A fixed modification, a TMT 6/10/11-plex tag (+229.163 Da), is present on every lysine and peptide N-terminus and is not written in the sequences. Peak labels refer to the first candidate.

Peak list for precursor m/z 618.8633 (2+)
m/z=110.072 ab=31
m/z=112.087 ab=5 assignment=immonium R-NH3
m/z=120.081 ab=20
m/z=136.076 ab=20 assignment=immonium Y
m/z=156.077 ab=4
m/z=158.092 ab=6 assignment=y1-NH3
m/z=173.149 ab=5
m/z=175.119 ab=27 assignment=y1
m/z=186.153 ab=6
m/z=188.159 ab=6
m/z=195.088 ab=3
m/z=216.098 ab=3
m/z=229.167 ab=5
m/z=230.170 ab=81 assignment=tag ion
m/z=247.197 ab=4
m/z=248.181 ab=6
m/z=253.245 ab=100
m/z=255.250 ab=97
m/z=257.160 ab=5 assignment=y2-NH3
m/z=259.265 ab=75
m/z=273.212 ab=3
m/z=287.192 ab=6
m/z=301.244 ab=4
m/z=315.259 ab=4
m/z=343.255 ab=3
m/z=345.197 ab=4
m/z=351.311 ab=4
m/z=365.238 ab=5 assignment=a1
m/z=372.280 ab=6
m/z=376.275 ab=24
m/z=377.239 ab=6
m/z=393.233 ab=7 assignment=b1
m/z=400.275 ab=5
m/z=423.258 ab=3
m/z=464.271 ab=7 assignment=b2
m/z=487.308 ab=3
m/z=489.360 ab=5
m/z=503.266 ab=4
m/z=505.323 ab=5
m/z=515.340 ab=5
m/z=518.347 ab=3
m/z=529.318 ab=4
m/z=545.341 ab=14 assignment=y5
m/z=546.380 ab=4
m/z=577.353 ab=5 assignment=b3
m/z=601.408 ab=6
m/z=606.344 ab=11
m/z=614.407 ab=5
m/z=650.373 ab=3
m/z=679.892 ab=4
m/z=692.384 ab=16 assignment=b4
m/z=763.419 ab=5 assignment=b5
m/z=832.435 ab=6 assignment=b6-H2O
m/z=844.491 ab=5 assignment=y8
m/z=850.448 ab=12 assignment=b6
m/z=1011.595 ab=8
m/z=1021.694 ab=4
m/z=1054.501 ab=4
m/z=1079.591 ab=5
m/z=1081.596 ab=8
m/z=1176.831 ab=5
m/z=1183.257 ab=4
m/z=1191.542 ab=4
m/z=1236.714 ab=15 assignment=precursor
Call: YAIDASIVR
Posterior probability: 0.99
PTMs: only the fixed ones | Theoretical neutral mass: 1235.7077 Da | Error: +3.5 ppm | Explained intensity: 31% | Backbone bonds with an ion: 7 of 8 | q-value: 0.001 | Precursor neutral mass: 1235.712 Da

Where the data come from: The specimen is from Lathyrus oleraceus subsp. oleraceus. Recorded for this sample: material: seed protein isolate. The proteins underwent trypsin digestion. Data were collected on Q Exactive.